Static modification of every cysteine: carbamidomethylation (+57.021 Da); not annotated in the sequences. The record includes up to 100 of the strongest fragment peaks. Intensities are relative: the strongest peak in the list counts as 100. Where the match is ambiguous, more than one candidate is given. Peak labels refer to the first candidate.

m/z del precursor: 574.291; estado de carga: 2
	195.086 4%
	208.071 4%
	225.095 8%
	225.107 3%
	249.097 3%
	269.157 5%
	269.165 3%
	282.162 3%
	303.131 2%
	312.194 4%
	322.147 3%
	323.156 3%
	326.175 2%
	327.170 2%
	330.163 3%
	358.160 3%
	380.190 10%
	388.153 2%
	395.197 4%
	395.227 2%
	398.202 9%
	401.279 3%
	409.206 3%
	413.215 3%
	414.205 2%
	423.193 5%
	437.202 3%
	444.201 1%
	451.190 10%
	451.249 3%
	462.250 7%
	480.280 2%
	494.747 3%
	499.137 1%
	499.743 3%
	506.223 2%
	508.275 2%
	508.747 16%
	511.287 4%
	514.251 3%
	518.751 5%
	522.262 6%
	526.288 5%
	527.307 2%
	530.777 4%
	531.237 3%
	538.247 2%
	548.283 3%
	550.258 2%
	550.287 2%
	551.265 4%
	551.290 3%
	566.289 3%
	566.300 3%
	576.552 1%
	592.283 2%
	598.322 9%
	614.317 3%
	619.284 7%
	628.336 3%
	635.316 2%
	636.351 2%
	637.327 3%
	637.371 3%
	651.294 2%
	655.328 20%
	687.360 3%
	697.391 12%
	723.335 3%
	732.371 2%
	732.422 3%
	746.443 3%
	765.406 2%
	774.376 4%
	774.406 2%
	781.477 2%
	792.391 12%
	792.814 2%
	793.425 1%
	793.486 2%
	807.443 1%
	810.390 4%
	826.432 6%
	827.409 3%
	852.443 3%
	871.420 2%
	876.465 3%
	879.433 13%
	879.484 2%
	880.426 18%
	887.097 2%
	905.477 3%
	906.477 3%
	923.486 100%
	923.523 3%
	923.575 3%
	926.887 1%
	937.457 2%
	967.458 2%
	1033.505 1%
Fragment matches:
ion	m/z
y2 +HL	269.165
y3 +E	398.202
y4 +I	511.287
y5 +S	598.322
y6 +V	697.391
y7 +E	826.432
y8 +P	923.486
y8^2+	462.250
y9^2+ +H	530.777
b2 +SH	225.095
b3 +P	322.147
b4 +E	451.190
b5 +V	550.258
b8 +SIE	879.433
b9^2+ +H	508.747
y3-H2O	380.190
y8-H2O	905.477
b6-H2O	619.284
b7-H2O	732.371
b9-H2O^2+	499.743
int PEV	326.175
int PEVSI	526.288
int PEVSIE	655.328
y8-H2O 13C	906.477
Peptide call: SHPEVSIEHL, 0.99
Modified residues: none; Formula: C50H78N14O17; Theoretical neutral mass: 1146.5669 Da; Termini: one end was not made by the enzyme; Order not shown by the fragments: none

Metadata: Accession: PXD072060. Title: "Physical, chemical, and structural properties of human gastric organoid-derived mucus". Species listed for the study: Homo sapiens and Sus scrofa domesticus. The protease used was trypsin. Run on Bruker Daltonics timsTOF series.